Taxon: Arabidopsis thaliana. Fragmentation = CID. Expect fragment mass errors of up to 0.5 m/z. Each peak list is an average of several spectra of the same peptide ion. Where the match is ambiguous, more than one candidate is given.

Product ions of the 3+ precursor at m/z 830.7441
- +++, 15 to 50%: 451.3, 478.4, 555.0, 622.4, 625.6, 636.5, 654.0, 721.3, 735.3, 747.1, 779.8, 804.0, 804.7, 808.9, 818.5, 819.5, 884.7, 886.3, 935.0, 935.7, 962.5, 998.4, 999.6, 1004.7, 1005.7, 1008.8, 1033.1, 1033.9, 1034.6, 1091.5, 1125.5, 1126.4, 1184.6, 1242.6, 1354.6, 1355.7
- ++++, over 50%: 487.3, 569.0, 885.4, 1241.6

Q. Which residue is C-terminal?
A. R = arginine.

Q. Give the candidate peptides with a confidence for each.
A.
- (itraq8)-AMEVTHYLGGENYVFWGGR: 0.99

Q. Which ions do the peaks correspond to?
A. 622.4 y5 | 721.3 y6 | 998.4 y8 | 1184.6 y10 | 1241.6 y11 | 1354.6 y12 | 636.5 b3 | 735.3 b4 | 487.3 b6++ | 569.0 b7++ | 625.6 b8++ | 654.0 b9++ | 747.1 b11++ | 804.0 b12++ | 885.4 b13++ | 935.0 b14++ | 1008.8 b15++ | 818.5 b5-H2O | 1242.6 y11 isotope | 1355.7 y12 isotope

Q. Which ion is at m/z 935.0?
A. m/z 935.0 is due to b14++, that is, the first 14 residues (AMEVTHYLGGENYV), charge 2+.

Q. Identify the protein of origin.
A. Xylose isomerase (XYLA, Q9FKK7), residues 214 to 232.

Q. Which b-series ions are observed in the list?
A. b3, b4, b6, b7, b8, b9, b11, b12, b13, b14 and b15.

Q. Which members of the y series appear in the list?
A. y5, y6, y8, y10, y11 and y12.